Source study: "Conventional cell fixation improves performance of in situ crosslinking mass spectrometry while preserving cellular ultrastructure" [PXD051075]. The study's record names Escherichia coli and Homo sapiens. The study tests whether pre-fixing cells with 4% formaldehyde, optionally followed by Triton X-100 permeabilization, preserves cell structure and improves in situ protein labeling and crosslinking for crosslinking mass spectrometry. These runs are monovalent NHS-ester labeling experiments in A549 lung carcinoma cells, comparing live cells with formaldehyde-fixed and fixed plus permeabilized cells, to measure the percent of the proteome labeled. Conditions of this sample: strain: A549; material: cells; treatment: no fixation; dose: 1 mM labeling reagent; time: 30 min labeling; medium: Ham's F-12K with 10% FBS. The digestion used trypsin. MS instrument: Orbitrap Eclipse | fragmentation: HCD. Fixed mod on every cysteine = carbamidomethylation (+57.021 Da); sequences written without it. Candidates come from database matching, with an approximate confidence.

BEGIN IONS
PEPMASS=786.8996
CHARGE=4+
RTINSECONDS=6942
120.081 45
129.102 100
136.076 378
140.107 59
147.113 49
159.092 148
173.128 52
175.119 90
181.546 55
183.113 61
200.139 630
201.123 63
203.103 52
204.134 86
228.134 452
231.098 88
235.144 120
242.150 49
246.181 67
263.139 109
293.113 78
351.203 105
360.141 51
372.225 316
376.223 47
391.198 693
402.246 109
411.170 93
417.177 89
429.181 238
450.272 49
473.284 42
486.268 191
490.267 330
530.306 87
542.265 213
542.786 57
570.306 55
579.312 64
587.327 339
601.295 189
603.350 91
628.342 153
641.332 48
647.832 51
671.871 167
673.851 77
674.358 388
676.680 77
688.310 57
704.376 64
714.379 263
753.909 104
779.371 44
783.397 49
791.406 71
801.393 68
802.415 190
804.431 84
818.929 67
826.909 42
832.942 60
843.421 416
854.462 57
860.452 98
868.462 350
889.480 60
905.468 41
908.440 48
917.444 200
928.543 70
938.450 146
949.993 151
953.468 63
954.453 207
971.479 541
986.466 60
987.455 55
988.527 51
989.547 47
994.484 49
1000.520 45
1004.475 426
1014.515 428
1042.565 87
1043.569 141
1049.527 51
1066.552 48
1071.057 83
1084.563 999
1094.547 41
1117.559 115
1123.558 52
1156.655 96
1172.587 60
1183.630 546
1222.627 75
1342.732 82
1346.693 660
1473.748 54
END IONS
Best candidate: CLREEIHKDLLVTGAYEISDQSGGAGGLR - 99%
Mods: only the fixed ones
Elemental formula: C133H218N40O46S
Calculated mass: 3143.5670 Da
Error: +0.7 ppm
Source protein: Transmembrane emp24 domain-containing protein 10 (TMED10, P49755)
Position in protein: 43-71
Stretches of unproven order: C1-E5, D9-L10, G26-L28
Fragment assignments:
* 136.08 = immonium Y
* 175.12 = y1
* 402.25 = y4
* 473.28 = y5
* 530.31 = y6
* 579.31 = b15^3
* 587.33 = y7
* 647.83 = b10^2
* 674.36 = y8
* 676.68 = b17^3
* 688.31 = b5
* 704.38 = b11^2
* 714.38 = b18^3
* 753.91 = b12^2
* 801.39 = b6
* 802.42 = y9
* 804.43 = b13^2
* 832.94 = b14^2
* 868.46 = b15^2
* 917.44 = y10
* 938.45 = b7
* 949.99 = b16^2
* 986.47 = y11-H2O
* 987.46 = y11-NH3
* 1004.48 = y11
* 1014.52 = b17^2
* 1049.53 = b8-NH3
* 1066.55 = b8
* 1071.06 = b18^2
* 1117.56 = y12
Probable second peptide in the scan: NIYVLQELDNPGAK [z=2] - y1 147.11, b2 228.13, y4 372.23, b3 391.20, y5 486.27, b4 490.27, y6 601.30, b5 603.35, y8 843.42, b7 860.45, y9 971.48, y10 1084.56, y11 1183.63, y12 1346.69